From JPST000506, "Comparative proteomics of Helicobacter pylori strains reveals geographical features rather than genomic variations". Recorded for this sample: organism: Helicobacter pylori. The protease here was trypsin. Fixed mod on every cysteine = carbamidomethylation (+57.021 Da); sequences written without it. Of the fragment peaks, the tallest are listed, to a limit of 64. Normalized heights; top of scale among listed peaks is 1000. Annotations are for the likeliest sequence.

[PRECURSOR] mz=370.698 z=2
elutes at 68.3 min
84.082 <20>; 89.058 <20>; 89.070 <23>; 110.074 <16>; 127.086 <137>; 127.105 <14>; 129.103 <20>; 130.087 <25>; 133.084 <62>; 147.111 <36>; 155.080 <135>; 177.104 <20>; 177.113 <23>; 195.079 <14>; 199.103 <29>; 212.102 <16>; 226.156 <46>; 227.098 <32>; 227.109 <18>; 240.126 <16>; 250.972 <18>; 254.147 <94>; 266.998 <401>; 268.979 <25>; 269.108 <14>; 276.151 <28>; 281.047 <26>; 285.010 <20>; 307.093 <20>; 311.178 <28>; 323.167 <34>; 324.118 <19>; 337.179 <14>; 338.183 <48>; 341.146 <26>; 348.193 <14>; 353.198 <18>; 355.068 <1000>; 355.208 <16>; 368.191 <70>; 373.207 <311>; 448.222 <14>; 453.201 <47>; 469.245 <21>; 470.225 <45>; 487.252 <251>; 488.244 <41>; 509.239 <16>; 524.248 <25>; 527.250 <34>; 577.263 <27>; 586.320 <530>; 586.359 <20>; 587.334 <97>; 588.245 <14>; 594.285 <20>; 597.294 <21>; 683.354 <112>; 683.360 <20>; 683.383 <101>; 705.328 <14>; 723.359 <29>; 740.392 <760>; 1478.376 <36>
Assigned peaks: 147.11 -> y1 | 276.15 -> y2 | 373.21 -> y3 | 487.25 -> y4 | 586.32 -> y5 | 683.38 -> y6 | 155.08 -> b2 | 254.15 -> b3 | 368.19 -> b4 | 594.29 -> b6 | 129.10 -> y1-H2O | 130.09 -> y1-NH3 | 469.25 -> y4-H2O | 470.23 -> y4-NH3 | 448.22 -> b5-NH3 | 577.26 -> b6-NH3 | 127.09 -> a2 | 226.16 -> a3 | 740.39 -> prec | 341.15 -> internal NPE
Putative IDs:
1. GPVNPEK (0.99)
Elemental formula: C32H53N9O11 | Calculated monoisotopic mass: 739.3865 Da | Bond coverage: 6 of 6 | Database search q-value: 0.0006 | Source protein: Small ribosomal subunit protein bS1 (rpsA, P56008) | Residues: 239-245 | Species: Helicobacter pylori